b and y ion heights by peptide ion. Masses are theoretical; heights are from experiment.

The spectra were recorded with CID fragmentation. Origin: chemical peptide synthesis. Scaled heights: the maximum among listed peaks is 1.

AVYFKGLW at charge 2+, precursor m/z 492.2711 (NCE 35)
171.113 [0.20] <b2>
205.097 [0.07] <y1>
334.176 [0.07] <b3>
375.203 [0.01] <y3>
407.218 [0.35] <y6^2>
456.753 [0.03] <y7^2>
481.245 [0.02] <b4>
503.298 [0.04] <y4>
609.340 [0.03] <b5>
650.366 [0.17] <y5>
779.445 [0.15] <b7>
813.429 [1.00] <y6>

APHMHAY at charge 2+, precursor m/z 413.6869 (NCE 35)
169.097 [0.02] <b2>
182.081 [0.10] <y1>
253.118 [0.07] <y2>
287.631 [0.05] <b5^2>
306.156 [0.02] <b3>
323.150 [0.11] <b6^2>
329.642 [1.00] <y5^2>
378.168 [0.22] <y6^2>
390.177 [0.03] <y3>
521.218 [0.04] <y4>
574.255 [0.04] <b5>
645.293 [0.03] <b6>
658.277 [0.05] <y5>

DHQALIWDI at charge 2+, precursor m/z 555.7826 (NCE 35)
247.129 [0.18] <y2>
253.093 [0.01] <b2>
433.208 [0.66] <y3>
452.189 [0.04] <b4>
490.235 [0.26] <b8^2>
546.292 [0.19] <y4>
565.273 [0.21] <b5>
659.376 [0.02] <y5>
678.357 [1.00] <b6>
864.436 [0.33] <b7>
979.463 [0.17] <b8>

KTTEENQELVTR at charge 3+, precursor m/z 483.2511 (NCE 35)
175.119 [0.04] <y1>
188.121 [0.01] <y3^2>
230.150 [0.03] <b2>
244.663 [0.10] <y4^2>
276.167 [0.32] <y2>
309.184 [0.03] <y5^2>
331.198 [0.03] <b3>
352.167 [0.07] <b6^2>
373.214 [0.10] <y6^2>
375.235 [1.00] <y3>
416.196 [0.50] <b7^2>
430.235 [0.08] <y7^2>
460.240 [0.12] <b4>
488.319 [0.56] <y4>
494.757 [0.01] <y8^2>
537.259 [0.69] <b9^2>
559.278 [0.02] <y9^2>
586.793 [0.12] <b10^2>
589.283 [0.14] <b5>
609.802 [0.02] <y10^2>
617.362 [0.43] <y5>
637.317 [0.06] <b11^2>
660.326 [0.02] <y11^2>
703.326 [0.13] <b6>
745.420 [0.03] <y6>
831.384 [0.10] <b7>
960.427 [0.10] <b8>
1073.511 [0.01] <b9>

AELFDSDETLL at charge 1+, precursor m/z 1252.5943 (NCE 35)
576.266 [0.02] <b5>
677.335 [0.02] <y6>
778.325 [0.06] <b7>
792.362 [0.02] <y7>
907.368 [0.13] <b8>
939.431 [0.04] <y8>
1008.416 [0.28] <b9>
1052.515 [0.05] <y9>
1121.500 [1.00] <b10>

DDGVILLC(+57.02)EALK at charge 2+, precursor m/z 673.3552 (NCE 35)
231.061 [0.04] <b2>
260.197 [0.05] <y2>
288.083 [0.14] <b3>
331.234 [0.03] <y3>
387.151 [0.35] <b4>
460.277 [0.07] <y4>
480.283 [0.03] <y8^2>
500.235 [0.22] <b5>
558.328 [0.02] <y10^2>
613.319 [0.23] <b6>
620.307 [0.39] <y5>
726.403 [0.21] <b7>
733.391 [0.42] <y6>
846.475 [0.68] <y7>
886.434 [0.07] <b8>
959.559 [1.00] <y8>
1015.477 [0.04] <b9>
1058.628 [0.02] <y9>
1086.514 [0.14] <b10>
1115.649 [0.03] <y10>
1199.598 [0.19] <b11>